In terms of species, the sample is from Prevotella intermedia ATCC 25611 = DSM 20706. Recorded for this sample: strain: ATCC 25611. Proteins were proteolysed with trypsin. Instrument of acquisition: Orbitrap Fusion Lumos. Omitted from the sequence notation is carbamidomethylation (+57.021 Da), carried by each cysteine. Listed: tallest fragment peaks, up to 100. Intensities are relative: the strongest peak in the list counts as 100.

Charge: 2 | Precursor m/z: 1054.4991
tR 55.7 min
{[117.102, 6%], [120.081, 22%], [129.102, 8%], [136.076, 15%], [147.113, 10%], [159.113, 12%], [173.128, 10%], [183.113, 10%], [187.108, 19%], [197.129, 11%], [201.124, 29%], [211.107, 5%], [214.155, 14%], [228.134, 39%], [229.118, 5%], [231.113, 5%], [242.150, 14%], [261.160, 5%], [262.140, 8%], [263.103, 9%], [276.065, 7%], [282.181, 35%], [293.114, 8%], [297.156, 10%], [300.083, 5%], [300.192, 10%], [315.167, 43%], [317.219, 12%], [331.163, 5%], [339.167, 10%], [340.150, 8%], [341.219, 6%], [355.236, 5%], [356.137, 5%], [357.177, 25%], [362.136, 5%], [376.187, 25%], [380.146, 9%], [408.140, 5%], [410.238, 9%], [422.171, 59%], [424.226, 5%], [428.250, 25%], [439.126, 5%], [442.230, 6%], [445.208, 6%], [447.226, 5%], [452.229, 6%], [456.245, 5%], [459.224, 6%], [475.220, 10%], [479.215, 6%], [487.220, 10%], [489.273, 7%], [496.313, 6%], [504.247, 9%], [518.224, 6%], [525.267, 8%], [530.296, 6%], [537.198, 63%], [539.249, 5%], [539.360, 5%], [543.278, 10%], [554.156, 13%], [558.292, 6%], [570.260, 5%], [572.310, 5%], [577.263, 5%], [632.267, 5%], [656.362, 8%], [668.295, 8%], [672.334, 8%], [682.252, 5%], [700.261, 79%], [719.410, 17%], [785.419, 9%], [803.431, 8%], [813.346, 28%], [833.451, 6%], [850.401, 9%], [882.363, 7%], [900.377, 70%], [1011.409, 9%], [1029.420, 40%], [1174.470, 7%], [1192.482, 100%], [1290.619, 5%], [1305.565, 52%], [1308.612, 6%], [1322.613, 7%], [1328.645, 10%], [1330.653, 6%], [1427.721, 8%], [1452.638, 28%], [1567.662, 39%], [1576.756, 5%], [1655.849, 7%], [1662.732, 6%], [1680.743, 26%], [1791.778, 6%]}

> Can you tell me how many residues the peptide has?
The peptide is 17 residues long.

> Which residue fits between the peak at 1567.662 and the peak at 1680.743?
Subtraction gives 113.081, which matches the residue mass of leucine or isoleucine (L/I) (113.084).

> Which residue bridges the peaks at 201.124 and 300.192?
The distance between the peaks is 99.068, which fits the residue mass of valine (V), 99.068.

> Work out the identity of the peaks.
147.113: y1+ +K
262.140: y2+ +D
422.171: y3+ +C
537.198: y4+ +D
700.261: y5+ +Y
813.346: y6+ +L
900.377: y7+ +S
1029.420: y8+ +E
1192.482: y9+ +Y
1305.565: y10+ +I
1452.638: y11+ +F
1567.662: y12+ +D
1680.743: y13+ +L
201.124: b2+ +IS
300.192: b3+ +V
428.250: b4+ +Q
656.362: b6+ +LD
803.431: b7+ +F
129.102: y1-H2O+
682.252: y5-H2O+
882.363: y7-H2O+
1011.409: y8-H2O+
1174.470: y9-H2O+
1662.732: y13-H2O+
1791.778: y14-NH3+
183.113: b2-H2O+
282.181: b3-H2O+
410.238: b4-H2O+
785.419: b7-H2O+
173.128: a2+
159.113: int. SV-CO
187.108: int. SV
214.155: int. QL-CO
228.134: int. VQ
229.118: int. LD
242.150: int. QL
261.160: int. FI
263.103: int. DF
276.065: int. DC
293.114: int. YE
297.156: int. SVQ-H2O
315.167: int. SVQ
341.219: int. VQL
357.177: int. QLD
362.136: int. YES-H2O
376.187: int. LDF
380.146: int. YES
424.226: int. FIY
439.126: int. YDC
456.245: int. VQLD
479.215: int. SLYD
489.273: int. LDFI
504.247: int. QLDF
539.249: int. DFIY
554.156: int. YDCD
120.081: F immonium
136.076: Y immonium

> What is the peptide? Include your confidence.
{"ISVQLDFIYESLYDCDK": "very strong"}

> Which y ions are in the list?
y1, y2, y3, y4, y5, y6, y7, y8, y9, y10, y11, y12 and y13.

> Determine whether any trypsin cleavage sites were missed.
Zero missed sites.